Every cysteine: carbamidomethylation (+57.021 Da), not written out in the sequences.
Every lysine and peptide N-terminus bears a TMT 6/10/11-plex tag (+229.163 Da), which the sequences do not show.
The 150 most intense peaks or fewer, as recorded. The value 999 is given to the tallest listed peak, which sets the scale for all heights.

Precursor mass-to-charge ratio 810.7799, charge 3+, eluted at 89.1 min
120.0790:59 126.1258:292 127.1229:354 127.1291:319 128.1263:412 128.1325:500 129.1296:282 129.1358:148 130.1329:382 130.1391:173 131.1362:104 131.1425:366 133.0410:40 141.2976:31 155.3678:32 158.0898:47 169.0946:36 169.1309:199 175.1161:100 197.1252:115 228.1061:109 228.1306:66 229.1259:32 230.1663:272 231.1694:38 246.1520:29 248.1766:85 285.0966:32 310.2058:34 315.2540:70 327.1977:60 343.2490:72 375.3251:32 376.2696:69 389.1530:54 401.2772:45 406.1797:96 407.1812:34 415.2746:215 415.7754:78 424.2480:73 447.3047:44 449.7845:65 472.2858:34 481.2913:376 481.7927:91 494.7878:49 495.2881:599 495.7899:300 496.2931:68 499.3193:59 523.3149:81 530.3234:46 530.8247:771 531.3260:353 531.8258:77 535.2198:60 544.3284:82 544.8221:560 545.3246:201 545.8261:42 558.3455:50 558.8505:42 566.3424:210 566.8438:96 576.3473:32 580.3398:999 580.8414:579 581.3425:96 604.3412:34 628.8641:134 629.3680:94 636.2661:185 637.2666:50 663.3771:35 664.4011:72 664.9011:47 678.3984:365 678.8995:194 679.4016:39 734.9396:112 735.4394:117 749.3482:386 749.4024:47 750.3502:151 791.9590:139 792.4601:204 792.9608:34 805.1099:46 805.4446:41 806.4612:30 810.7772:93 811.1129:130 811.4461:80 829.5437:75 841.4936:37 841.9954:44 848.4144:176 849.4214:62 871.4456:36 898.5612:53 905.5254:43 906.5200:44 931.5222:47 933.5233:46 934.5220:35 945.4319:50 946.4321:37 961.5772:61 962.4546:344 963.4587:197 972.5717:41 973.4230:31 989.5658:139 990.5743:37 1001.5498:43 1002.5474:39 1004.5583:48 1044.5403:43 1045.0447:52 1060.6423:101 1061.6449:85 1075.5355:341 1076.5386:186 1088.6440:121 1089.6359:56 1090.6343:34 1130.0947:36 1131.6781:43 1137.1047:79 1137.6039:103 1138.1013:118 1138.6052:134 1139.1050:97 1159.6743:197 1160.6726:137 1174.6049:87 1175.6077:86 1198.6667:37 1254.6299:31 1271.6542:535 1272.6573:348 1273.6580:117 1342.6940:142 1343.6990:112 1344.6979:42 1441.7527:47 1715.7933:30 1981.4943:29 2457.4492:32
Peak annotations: 175.1161 y1; 246.1520 y2; 406.1797 y3; 535.2198 y4; 636.2661 y5; 749.3482 y6; 848.4144 y7; 962.4546 y8; 1075.5355 y9; 1174.6049 y10; 1271.6542 y11; 1342.6940 y12; 1441.7527 y13; 1044.5403 y16²⁺; 343.2490 b1; 829.5437 b3; 415.2746 b3²⁺; 989.5658 b4; 495.2881 b4²⁺; 1088.6440 b5; 544.8221 b5²⁺; 1159.6743 b6; 580.3398 b6²⁺; 628.8641 b7²⁺; 678.3984 b8²⁺; 734.9396 b9²⁺; 791.9590 b10²⁺; 841.4936 b11²⁺; 158.0898 y1-NH3; 229.1259 y2-NH3; 389.1530 y3-NH3; 945.4319 y8-NH3; 1254.6299 y11-NH3; 1004.5583 b14-NH3²⁺; 315.2540 a1; 961.5772 a4; 1060.6423 a5; 1131.6781 a6; 805.1099 prec-NH3³⁺; 810.7772 prec³⁺; 169.0946 int. AP; 169.1309 int. PV-CO; 197.1252 int. PV; 228.1306 int. LN; 310.2058 int. PVL; 327.1977 int. VLN; 424.2480 int. PVLN; 523.3149 int. PVLNV; 133.0410 imm(C(cam)); 230.1663 cleaved tag; 126.1258 tag reporter; 127.1229 tag reporter; 127.1291 tag reporter; 128.1263 tag reporter; 128.1325 tag reporter; 129.1296 tag reporter; 129.1358 tag reporter; 130.1329 tag reporter; 130.1391 tag reporter; 131.1362 tag reporter; 131.1425 tag reporter; 231.1694 cleaved tag 13C; 407.1812 y3 13C; 415.7754 b3²⁺ 13C; 495.7899 b4²⁺ 13C; 496.2931 b4²⁺ 13C2; 545.3246 b5²⁺ 13C; 545.8261 b5²⁺ 13C2; 580.8414 b6²⁺ 13C; 581.3425 b6²⁺ 13C2; 629.3680 b7²⁺ 13C; 637.2666 y5 13C; 678.8995 b8²⁺ 13C; 679.4016 b8²⁺ 13C2; 735.4394 b9²⁺ 13C; 750.3502 y6 13C; 792.4601 b10²⁺ 13C; 792.9608 b10²⁺ 13C2; 805.4446 prec-NH3³⁺ 13C; 811.1129 prec³⁺ 13C; 811.4461 prec³⁺ 13C2; 841.9954 b11²⁺ 13C; 849.4214 y7 13C; 946.4321 y8-NH3 13C; 963.4587 y8 13C; 990.5743 b4 13C; 1045.0447 y16²⁺ 13C; 1061.6449 a5 13C; 1076.5386 y9 13C; 1160.6726 b6 13C; 1175.6077 y10 13C; 1272.6573 y11 13C; 1273.6580 y11 13C2; 1343.6990 y12 13C; 1344.6979 y12 13C2
Candidate: LKECVAPVLNVLTECAR [high, 99%]
Formula: C100[13C]8H186N26[15N]2O30S2; Calculated monoisotopic mass: 2429.3540 Da; Backbone bonds with an ion: 15 of 16; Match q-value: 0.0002; Protein match: Chaperone Ric-8A (Ric8a, Q3TIR3); Position in protein: 326-342; Protein's organism: Mus musculus; Precursor neutral mass: 2429.318 Da; Residues whose order the peaks leave open: K2-E3

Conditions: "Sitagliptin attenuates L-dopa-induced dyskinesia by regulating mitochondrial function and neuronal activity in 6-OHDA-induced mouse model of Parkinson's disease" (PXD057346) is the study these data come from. Organism(s): Mus musculus. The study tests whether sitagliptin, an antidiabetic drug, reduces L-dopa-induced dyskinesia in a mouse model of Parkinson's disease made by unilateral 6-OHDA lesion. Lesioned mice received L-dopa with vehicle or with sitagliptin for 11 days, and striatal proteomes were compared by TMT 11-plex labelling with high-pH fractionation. The protease here was trypsin. Instrument: Orbitrap Exploris 240; fragmentation: HCD.